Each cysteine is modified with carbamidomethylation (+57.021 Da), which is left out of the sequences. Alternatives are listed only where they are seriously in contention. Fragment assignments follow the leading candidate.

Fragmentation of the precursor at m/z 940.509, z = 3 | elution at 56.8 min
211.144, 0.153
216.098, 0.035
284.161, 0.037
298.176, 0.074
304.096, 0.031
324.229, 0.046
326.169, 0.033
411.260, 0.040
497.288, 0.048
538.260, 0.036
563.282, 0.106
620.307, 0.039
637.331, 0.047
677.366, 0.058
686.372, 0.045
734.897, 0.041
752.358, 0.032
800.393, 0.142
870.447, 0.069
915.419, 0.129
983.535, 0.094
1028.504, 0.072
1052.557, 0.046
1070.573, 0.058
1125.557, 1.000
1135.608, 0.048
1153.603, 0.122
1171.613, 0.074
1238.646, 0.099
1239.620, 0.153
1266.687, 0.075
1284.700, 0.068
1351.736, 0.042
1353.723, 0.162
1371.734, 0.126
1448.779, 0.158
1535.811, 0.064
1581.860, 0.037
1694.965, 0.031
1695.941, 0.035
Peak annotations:
  1125.557 y9
  1353.723 b12-H2O
  1448.779 y12
  211.144 internal PL
  800.393 y6
  915.419 y7
  1371.734 b12
  1153.603 b10-H2O
  563.282 y9(2+)
  1238.646 y10
  983.535 b8
  1266.687 b11-H2O
  298.176 internal ISP
  1171.613 b10
  1028.504 y8
  870.447 b7
  1284.700 b11
  1535.811 y13
  677.366 b12-H2O(2+)
  1070.573 b9
  1135.608 b20(2+)
  497.288 b4
  637.331 y5
  1052.557 b9-H2O
  324.229 internal PLL
  686.372 b12(2+)
  1351.736 y11
  734.897 b13(2+)
  411.260 internal ISPL
  620.307 y5-NH3
  1581.860 b14
  326.169 internal PID
  1694.965 b15
Interpretation: VIFHPEFLSTISPLLPIDYSEFVR
Certainty: 99%
Modifications: none; Molecular formula: C136H203N29O36; Observed mass: 2818.505 Da; Residues whose order the peaks leave open: V1-H4, P5-F7, E21-R24

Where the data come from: organism=Pocillopora acuta. The sample: material: whole larvae (pool of 10); time: stage 4 settler. Proteins were subjected to digestion with trypsin. Measured on Q Exactive HF (HCD).